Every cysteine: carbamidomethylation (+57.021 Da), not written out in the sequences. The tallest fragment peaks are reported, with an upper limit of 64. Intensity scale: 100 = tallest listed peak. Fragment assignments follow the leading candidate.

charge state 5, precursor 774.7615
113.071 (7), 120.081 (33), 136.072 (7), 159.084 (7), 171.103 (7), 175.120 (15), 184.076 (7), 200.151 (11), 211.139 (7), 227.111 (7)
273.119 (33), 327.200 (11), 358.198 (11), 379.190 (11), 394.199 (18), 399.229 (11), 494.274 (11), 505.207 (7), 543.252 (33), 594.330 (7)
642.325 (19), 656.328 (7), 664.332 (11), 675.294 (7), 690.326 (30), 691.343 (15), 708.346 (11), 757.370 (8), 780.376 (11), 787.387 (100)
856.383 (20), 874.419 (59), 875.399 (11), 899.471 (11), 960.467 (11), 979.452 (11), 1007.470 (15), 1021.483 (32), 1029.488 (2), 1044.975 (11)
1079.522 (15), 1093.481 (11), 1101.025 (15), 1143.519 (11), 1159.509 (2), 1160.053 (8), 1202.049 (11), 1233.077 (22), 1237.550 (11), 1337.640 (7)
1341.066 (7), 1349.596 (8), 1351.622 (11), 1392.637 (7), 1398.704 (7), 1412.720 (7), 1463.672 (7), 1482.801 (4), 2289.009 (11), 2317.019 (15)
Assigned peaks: 120.081 (imm. F), 175.120 (y1), 273.119 (b3), 394.199 (y7++), 690.326 (y6), 787.387 (y7), 856.383 (b8-H2O), 874.419 (y8), 1021.483 (b9), 1143.519 (y19-NH3++), 1351.622 (b22++)
Rank 1: ASNIMDELFQDRFFNREPFDTQFFSPFGSSHR - low, 60%
Neutral mass: 3868.771 Da

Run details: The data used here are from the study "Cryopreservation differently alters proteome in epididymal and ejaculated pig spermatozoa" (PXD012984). The biological source of the sample is Sus scrofa domesticus. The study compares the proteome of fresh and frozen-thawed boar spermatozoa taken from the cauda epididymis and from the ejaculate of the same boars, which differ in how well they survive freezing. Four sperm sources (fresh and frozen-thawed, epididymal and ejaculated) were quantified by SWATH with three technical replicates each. Experimental condition: material: spermatozoa. Proteolytic enzyme: trypsin. MS/MS acquired on TripleTOF 5600.